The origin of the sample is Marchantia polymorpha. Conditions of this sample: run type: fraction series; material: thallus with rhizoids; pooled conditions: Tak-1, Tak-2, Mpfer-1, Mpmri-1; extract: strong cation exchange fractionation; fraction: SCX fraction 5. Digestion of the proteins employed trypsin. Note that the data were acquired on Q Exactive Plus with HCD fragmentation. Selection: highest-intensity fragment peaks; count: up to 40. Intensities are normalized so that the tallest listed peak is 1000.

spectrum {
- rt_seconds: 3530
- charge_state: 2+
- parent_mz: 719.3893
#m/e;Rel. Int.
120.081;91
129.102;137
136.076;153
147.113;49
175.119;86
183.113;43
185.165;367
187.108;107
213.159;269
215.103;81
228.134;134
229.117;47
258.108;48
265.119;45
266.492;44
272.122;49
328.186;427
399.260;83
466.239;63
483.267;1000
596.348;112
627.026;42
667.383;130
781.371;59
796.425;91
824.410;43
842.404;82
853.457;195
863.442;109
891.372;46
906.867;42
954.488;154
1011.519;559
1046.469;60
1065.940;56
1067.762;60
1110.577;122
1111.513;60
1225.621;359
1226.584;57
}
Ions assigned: 175.12 (y1); 185.17 (a2); 187.11 (internal VD-CO); 213.16 (b2); 215.10 (internal VD); 258.11 (internal GEA); 272.12 (internal DVG); 328.19 (b3); 466.24 (y4-NH3); 483.27 (y4); 596.35 (y5); 667.38 (y6); 796.43 (y7); 824.41 (b9-H2O); 853.46 (y8); 954.49 (y9); 1011.52 (y10); 1110.58 (y11); 1225.62 (y12)
Candidates:
* IVDVGTGEALPPNR - 99%
PTMs: none
Mass error: +1.2 ppm
Bond coverage: 10 of 13
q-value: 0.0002